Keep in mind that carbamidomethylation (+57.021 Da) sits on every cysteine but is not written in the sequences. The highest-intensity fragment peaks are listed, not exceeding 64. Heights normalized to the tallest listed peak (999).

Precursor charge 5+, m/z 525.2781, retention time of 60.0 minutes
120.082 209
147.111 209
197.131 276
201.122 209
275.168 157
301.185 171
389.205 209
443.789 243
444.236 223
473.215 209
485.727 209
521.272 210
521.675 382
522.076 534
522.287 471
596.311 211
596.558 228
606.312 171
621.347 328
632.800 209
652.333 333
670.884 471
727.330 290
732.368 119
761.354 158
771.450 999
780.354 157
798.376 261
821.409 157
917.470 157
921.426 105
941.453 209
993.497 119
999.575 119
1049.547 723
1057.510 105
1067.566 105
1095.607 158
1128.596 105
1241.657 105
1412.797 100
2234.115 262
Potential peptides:
- QIFNDDKVNHAVIELDKRPDGAK (probable, 90%)
Modified residues: none | Precursor error: -0.8 ppm | Explained intensity: 38% | Backbone bonds with an ion: 8 of 22 | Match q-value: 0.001
Explained peaks: 147.11 y1; 275.17 y3; 771.45 y7; 999.58 y9; 1128.60 y10; 621.35 y11++; 670.88 y12++; 2234.12 y20; 201.12 y2-NH3; 1057.51 b9-NH3; 632.80 b11-H2O++; 917.47 b16-H2O++; 521.68 prec-H2O^5; 120.08 immonium F

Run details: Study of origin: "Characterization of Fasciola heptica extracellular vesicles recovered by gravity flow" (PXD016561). Material from Fasciola hepatica was analysed. Sample conditions: material: extracellular vesicles from excretory-secretory products; time: adult stage, 5 h culture; extract: gravity flow dialysis isolation. The sample was digested using trypsin.